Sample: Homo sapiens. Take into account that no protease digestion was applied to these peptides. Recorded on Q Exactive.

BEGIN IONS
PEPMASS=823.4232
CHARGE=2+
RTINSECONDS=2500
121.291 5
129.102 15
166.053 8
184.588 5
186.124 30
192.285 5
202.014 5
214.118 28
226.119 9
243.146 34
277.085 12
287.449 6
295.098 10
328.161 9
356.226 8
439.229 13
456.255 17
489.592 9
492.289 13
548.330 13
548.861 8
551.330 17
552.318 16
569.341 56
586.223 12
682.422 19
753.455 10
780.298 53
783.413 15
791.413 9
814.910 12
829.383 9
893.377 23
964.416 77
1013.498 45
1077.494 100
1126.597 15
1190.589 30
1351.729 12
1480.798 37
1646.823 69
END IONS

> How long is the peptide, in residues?
It has 15 residues.

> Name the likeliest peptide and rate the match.
NVNKIIALGHSGFEM[Oxidation] (99%)

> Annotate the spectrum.
166.053 is y1; 186.124 is a2; 214.118 is b2; 243.146 is internal-NK; 277.085 is y2-H2O; 295.098 is y2; 328.161 is b3; 356.226 is internal-NKI; 439.229 is b4-NH3; 456.255 is b4; 551.330 is b5-H2O; 552.318 is b5-NH3; 569.341 is b5; 586.223 is y5; 682.422 is b6; 753.455 is b7; 780.298 is y7; 814.910 is prec-NH3++; 829.383 is y8-CH4SO; 893.377 is y8; 964.416 is y9; 1013.498 is y10-CH4SO; 1077.494 is y10; 1190.589 is y11; 1351.729 is b13; 1480.798 is b14

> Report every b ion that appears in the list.
b2, b3, b4, b5, b6, b7, b13 and b14.

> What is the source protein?
5'-nucleotidase (NT5E, P21589), residues 211 to 225.

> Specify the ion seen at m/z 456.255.
m/z 456.255 is assigned as b4, that is, the first 4 residues (NVNK), charge 1+.